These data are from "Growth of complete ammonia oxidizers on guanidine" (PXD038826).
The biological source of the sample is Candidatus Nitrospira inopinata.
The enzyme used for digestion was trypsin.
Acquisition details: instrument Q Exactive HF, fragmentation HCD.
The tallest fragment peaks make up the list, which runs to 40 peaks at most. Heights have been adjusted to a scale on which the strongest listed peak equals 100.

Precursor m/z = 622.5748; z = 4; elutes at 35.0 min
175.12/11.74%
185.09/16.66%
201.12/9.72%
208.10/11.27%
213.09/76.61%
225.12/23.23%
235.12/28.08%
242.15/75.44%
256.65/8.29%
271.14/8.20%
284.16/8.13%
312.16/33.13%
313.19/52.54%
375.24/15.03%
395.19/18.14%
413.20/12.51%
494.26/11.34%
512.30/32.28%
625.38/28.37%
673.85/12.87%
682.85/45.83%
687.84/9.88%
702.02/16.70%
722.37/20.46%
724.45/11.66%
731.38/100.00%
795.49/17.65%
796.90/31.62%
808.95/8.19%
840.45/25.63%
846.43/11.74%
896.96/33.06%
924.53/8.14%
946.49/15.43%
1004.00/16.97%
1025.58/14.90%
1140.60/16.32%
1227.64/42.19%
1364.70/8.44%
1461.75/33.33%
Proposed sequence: LQAAPDVTVMPHSDTEAVIHTVR, 99%
Intensity explained: 91%; Cleavages seen: 20 of 22; Protein match: Hemerythrin-like domain-containing protein (NITINOP_0167, A0A0S4KLA6); Position in protein: 138-160; Species: Candidatus Nitrospira; Precursor neutral mass: 2486.270 Da; Residues the ladder does not order: L1-Q2, T21-V22
Marked peaks: 175.12 y1, 185.09 internal PD-CO, 201.12 internal VT, 213.09 internal PD, 225.12 b2-NH3, 235.12 internal PH, 242.15 b2, 256.65 y4++, 271.14 internal QAA, 312.16 internal PDV, 313.19 b3, 375.24 y3, 413.20 internal PDVT, 512.30 y4, 625.38 y5, 673.85 y12-H2O++, 682.85 y12++, 702.02 y19+++, 722.37 y13-H2O++, 724.45 y6, 731.38 y13++, 795.49 y7, 796.90 y14++, 846.43 y15++, 896.96 y16++, 924.53 y8, 946.49 y17++, 1004.00 y18++, 1025.58 y9, 1140.60 y10, 1227.64 y11, 1364.70 y12, 1461.75 y13